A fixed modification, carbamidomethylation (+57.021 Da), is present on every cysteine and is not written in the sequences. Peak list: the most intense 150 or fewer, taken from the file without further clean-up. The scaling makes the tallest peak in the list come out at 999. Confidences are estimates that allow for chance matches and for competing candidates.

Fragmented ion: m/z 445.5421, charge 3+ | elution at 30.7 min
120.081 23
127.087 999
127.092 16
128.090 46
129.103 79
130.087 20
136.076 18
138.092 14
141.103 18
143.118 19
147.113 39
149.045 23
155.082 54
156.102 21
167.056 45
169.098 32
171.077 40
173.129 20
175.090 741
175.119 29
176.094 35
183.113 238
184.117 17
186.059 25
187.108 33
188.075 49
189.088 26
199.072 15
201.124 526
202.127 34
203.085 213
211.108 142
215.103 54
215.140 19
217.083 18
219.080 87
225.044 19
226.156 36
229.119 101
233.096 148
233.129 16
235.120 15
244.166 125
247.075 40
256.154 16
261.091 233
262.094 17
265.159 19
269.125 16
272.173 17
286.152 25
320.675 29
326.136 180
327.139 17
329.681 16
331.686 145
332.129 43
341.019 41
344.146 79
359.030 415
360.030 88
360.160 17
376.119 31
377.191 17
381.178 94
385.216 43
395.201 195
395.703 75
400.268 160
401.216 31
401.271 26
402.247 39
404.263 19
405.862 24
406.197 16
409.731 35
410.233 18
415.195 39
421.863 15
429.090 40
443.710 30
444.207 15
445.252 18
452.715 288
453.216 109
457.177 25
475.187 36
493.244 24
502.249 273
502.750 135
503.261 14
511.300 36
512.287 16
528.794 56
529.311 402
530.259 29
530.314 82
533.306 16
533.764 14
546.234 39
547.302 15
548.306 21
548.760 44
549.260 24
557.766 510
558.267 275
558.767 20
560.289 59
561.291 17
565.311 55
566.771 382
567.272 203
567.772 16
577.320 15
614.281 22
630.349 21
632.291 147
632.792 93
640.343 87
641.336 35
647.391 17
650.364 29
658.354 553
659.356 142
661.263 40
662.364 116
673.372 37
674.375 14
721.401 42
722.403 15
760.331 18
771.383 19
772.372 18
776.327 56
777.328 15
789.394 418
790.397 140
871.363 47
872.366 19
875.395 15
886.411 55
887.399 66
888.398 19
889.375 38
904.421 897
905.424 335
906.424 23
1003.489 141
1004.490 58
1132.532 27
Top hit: AMEVDMEERPK
Confidence: firm
Molecular formula: C54H91N15O20S2
Error: +2.9 ppm
Share of listed intensity explained: 71%
Precursor neutral mass: 1333.604 Da
Residues whose order the peaks leave open: none
Matched peaks: y1-H2O (129.103), y1-NH3 (130.087), y1 (147.113), a2 (175.090), a2 13C (176.094), internal VD-CO (187.108), internal EV-CO (201.124), internal EV-CO 13C (202.127), b2 (203.085), internal EV-H2O (211.108), internal VD (215.103), internal DM-CO (219.080), y2-H2O (226.156), internal EV (229.119), internal ME-CO (233.096), y2 (244.166), internal DM (247.075), y4-H2O(2+) (256.154), internal ME (261.091), internal ME 13C (262.094), y4(2+) (265.159), internal ER (286.152), y5-H2O(2+) (320.675), internal EVD-H2O (326.136), internal EVD-H2O 13C (327.139), y5(2+) (329.681), b3 (332.129), internal EVD (344.146), internal MEV (360.160), internal DME (376.119), y6(2+) (395.201), y6(2+) 13C (395.703), y3 (400.268), y3 13C (401.271), internal EER (415.195), y10(3+) (421.863), y7-H2O(2+) (443.710), y7-H2O(2+) 13C (444.207), y7(2+) (452.715), y7(2+) 13C (453.216), internal MEVD (475.187), y8-H2O(2+) (493.244), y8(2+) (502.249), y8(2+) 13C (502.750), y4-H2O (511.300), y4-NH3 (512.287), y4 (529.311), y4 13C (530.314), b9(2+) (546.234), y9-H2O(2+) (557.766), y9-H2O(2+) 13C (558.267), y9-H2O(2+) 13C2 (558.767), y9(2+) (566.771), y9(2+) 13C (567.272), y9(2+) 13C2 (567.772), y10(2+) (632.291), y10(2+) 13C (632.792), y5-H2O (640.343), y5 (658.354), y5 13C (659.356), y6-H2O (771.383), y6-NH3 (772.372), y6 (789.394), y6 13C (790.397), y7-H2O (886.411), y7-NH3 (887.399), y7-NH3 13C (888.398), y7 (904.421), y7 13C (905.424), y7 13C2 (906.424), y8 (1003.489), y8 13C (1004.490), y9 (1132.532)

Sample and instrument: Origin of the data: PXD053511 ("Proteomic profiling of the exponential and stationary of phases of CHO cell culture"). The sample comes from Cricetulus griseus. The digesting enzyme was trypsin. Instrument used: Orbitrap Eclipse. Fragmentation used: HCD.